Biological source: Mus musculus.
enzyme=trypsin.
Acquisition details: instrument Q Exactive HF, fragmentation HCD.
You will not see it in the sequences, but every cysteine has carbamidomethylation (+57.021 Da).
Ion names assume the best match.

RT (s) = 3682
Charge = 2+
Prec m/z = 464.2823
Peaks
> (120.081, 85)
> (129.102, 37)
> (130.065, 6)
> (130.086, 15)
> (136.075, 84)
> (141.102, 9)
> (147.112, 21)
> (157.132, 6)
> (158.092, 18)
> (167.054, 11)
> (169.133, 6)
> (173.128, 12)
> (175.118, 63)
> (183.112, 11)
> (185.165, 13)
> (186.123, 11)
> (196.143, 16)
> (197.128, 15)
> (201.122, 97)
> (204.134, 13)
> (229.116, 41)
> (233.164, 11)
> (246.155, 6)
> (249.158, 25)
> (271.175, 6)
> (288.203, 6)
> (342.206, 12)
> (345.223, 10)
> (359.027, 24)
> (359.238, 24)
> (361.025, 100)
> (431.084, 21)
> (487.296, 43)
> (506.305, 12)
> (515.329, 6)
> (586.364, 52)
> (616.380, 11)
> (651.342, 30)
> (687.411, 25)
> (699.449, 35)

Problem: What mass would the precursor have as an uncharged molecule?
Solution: The calculation (m/z − 1.00728) × 2 returns 926.550 Da.

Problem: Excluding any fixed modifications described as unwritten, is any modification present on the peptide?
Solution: No modifications to list.

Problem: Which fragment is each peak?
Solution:
ion	m/z
y_1-NH3	158.092
y_1	175.118
a_2	201.122
b_2	229.116
y_2-NH3	271.175
y_2	288.203
y_3	359.238
y_4	487.296
y_5	586.364
y_6	699.449

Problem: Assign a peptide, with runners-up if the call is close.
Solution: DLLVQALR (confidence 0.99)